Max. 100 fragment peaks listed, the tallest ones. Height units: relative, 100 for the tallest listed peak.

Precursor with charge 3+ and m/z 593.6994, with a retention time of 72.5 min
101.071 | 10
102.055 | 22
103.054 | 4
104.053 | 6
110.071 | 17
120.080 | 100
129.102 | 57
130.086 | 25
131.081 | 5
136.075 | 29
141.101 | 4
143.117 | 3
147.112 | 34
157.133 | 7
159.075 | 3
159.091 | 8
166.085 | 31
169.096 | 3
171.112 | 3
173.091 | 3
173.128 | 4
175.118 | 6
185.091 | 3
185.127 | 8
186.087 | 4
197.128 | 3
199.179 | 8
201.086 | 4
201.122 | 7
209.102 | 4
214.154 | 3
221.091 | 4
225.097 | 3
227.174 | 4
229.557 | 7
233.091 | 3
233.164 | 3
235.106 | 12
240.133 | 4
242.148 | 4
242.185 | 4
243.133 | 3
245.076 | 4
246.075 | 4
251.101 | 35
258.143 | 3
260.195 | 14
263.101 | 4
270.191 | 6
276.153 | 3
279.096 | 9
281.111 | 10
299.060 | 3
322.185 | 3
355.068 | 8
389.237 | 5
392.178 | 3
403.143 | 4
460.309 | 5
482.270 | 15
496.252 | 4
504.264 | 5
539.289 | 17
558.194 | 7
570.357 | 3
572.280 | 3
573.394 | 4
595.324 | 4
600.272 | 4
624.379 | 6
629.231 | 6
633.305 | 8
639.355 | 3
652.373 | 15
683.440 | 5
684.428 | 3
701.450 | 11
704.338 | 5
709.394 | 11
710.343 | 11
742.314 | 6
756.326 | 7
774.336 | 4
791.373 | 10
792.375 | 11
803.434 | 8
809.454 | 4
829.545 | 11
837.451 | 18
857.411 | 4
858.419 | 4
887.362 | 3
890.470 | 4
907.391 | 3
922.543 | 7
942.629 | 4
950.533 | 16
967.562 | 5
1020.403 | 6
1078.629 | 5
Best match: RLPDGIGQLKQLSILK
How sure: 0.99
Close rivals: none close
PTMs: none
Elemental formula: C80H143N23O22
Calculated monoisotopic mass: 1778.0778 Da
Explained intensity: 35%
Bond coverage: 12 of 15
From protein: Protein scribble homolog (SCRIB, Q14160)
Location: 257-272
Observed mass: 1778.076 Da
Order not fixed by the main ion series: R1-L2, P3-D4, S13-I14
What each peak is:
mz,ion
101.071,immonium Q
129.102,y1-H2O
130.086,y1-NH3
147.112,y1
175.118,b3-H2O^2+
242.185,y2-H2O
260.195,y2
270.191,b2
460.309,y4
482.270,b4
539.289,b5
573.394,y5
624.379,a6
652.373,b6
683.440,y6-H2O
684.428,y6-NH3
701.450,y6
709.394,b7
809.454,a8
829.545,y7
837.451,b8
922.543,a9
942.629,y8
950.533,b9
1078.629,b10
Likely also present: KFGYVDFESAEDLEK/3 at m/z 592.95, with y2 276.153, y3 389.237, b4 496.252, y4 504.264, b5 595.324, y5 633.305, y6 704.338, b6 710.343, y7 791.373, b7 857.411

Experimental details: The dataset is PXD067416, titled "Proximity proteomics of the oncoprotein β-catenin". Sample origin: Homo sapiens. Recorded for this sample: strain: HEK293T; material: cells, streptavidin pull-down of biotinylated proteins; treatment: biotin; dose: 500 µM biotin; time: 3 h biotin labelling; medium: DMEM with 10% fetal bovine serum. Protease used: trypsin. For these measurements the instrument was LTQ Orbitrap Velos and fragmentation was done by HCD.